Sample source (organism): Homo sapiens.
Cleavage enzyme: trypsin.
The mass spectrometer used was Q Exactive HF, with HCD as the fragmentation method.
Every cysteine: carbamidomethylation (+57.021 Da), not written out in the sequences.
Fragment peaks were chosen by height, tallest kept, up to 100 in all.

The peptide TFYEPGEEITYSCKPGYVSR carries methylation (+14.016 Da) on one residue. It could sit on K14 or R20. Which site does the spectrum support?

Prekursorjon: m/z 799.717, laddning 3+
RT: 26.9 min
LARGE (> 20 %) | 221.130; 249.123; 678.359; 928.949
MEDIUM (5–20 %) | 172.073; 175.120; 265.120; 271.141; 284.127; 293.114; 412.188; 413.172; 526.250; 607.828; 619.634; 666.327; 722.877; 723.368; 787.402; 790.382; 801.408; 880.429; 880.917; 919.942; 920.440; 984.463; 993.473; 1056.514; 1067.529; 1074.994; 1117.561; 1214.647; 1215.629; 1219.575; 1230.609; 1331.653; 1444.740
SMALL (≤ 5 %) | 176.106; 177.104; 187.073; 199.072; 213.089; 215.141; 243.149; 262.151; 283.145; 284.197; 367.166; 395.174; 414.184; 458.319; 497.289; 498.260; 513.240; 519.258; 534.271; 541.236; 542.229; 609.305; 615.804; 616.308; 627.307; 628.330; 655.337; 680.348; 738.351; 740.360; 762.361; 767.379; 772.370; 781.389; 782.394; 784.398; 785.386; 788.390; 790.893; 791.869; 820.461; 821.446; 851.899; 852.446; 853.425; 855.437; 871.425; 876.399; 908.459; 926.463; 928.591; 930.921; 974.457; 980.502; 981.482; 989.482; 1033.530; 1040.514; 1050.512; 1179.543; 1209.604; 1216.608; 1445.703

TFYEPGEEITYSCK[Methyl]PGYVSR, with K14 as the site. K14 accounts for y1 at 175.120, y2 at 262.151 and y6 at 678.359, which R20 cannot do.

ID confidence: good
What each peak is:
- y1, 175.120
- y2, 262.151
- y6, 678.359
- y7, 820.461
- y8, 980.502
- y9, 1067.529
- y9++, 534.271
- y10, 1230.609
- y10++, 615.804
- y11, 1331.653
- y11++, 666.327
- y12, 1444.740
- y12++, 722.877
- y13++, 787.402
- y14++, 851.899
- y15++, 880.429
- y16++, 928.949
- y17++, 993.473
- y18++, 1074.994
- b2, 249.123
- b3, 412.188
- b4, 541.236
- y9-NH3, 1050.512
- y15-H2O++, 871.425
- y16-H2O++, 919.942
- y16-NH3++, 920.440
- y17-H2O++, 984.463
- a2, 221.130
- a4, 513.240
- internal GE, 187.073
- internal IT, 215.141
- internal TY, 265.120
- internal EPG, 284.127
- internal YE, 293.114
- internal PGEEI, 526.250
- y10++ isotope, 616.308